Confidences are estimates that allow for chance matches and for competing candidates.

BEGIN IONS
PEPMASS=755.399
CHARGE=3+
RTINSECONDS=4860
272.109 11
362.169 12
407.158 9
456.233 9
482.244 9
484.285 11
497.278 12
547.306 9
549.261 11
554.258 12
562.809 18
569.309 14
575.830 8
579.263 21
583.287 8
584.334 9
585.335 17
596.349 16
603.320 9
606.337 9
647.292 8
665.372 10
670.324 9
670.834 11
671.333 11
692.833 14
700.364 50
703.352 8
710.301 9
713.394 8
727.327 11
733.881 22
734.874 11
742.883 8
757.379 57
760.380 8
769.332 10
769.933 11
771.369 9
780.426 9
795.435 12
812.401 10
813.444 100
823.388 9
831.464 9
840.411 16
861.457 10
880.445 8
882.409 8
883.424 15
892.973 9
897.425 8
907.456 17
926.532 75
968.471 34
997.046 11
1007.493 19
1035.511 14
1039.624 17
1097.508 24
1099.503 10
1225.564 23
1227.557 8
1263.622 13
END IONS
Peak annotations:
| m/z | ion |
|---|---|
| 272.109 | b2 |
| 482.244 | b4 |
| 484.285 | y4 |
| 549.261 | b10²⁺ |
| 569.309 | internal PINMI |
| 575.830 | y10-NH3²⁺ |
| 579.263 | b5-NH3 |
| 584.334 | y10²⁺ |
| 585.335 | y5 |
| 700.364 | y6 |
| 710.301 | b6-NH3 |
| 727.327 | b6 |
| 795.435 | y7-H2O |
| 813.444 | y7 |
| 823.388 | b7-NH3 |
| 840.411 | b7 |
| 897.425 | b8 |
| 926.532 | y8 |
| 968.471 | b9 |
| 997.046 | y18²⁺ |
| 1039.624 | y9 |
| 1097.508 | b10 |
| 1225.564 | b11 |
Candidate: C[Pyro-carbamidomethyl]KPINMIGAEQLLLDTHSLK
Match confidence: fair
Neutral mass: 2263.175 Da

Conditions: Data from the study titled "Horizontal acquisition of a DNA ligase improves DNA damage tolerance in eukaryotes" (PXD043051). Origin (species): Adineta vaga. The sample: material: whole animal soluble protein extract. Protein digestion was performed with trypsin. The instrument in this experiment was timsTOF Pro.